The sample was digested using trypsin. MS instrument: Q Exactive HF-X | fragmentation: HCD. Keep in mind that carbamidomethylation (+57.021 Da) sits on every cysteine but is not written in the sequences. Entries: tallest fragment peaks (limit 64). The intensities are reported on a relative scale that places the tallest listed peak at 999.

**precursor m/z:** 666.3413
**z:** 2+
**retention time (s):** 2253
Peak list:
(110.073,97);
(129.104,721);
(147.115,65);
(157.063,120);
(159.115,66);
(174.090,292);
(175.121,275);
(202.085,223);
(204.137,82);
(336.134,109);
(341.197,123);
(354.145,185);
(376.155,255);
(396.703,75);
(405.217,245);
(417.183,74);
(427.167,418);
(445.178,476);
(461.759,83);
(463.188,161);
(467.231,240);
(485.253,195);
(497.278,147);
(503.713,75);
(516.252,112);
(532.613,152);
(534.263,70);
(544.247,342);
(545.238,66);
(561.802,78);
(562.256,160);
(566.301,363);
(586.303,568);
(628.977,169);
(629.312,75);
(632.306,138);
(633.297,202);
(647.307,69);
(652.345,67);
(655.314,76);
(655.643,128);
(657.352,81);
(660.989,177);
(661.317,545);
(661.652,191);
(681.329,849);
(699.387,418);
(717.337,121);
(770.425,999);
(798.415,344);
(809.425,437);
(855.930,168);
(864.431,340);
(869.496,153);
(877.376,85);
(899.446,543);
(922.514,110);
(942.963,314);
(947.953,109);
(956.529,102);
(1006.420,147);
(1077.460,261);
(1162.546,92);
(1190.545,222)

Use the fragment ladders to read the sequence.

The precursor m/z of 666.3413 at charge 2+ translates to a neutral mass of 1330.668 Da.

y series, C-terminal residue first, counted from water plus a proton (19.018):
y1 147.115: +128.097 = K
y2 204.137: +57.022 = G
y3 341.197: +137.060 = H
y5 485.253: +144.056 = a gap that may be G + S (this step gives no order)
y6 586.303: +101.050 = T
y7 699.387: +113.084 = L/I
y8 770.425: +71.038 = A
y9 869.496: +99.071 = V
y10 956.529: +87.033 = S
From the last y ion to the intact peptide (MH+): 375.15 = an open gap

b series (read from the N-terminus; start 1.007, a proton):
b ion 376.155: +375.148 = an open gap
b ion 463.188: +87.033 = S
b ion 562.256: +99.068 = V
b ion 633.297: +71.041 = A

Combined: [gap 375.148]SVALT[gap 144.056]HGK. These steps give only the mass of each gap. I and L are not distinguished.

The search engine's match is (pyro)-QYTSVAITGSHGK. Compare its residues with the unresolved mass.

375.148 = (pyro)-QYT (calculated 375.143)
144.056 = GS (calculated 144.053)
Peptide mass: 1330.652 Da (calculated).

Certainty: confident
Peak annotations: y1 = 147.115 | y2 = 204.137 | y3 = 341.197 | y5 = 485.253 | y6 = 586.303 | y7 = 699.387 | y8 = 770.425 | y9 = 869.496 | y10 = 956.529 | b3 = 376.155 | b4 = 463.188 | b5 = 562.256 | b6 = 633.297 | y1-18 = 129.104 | b4-18 = 445.178 | b5-18 = 544.247 | a5 = 534.263 | immonium H = 110.073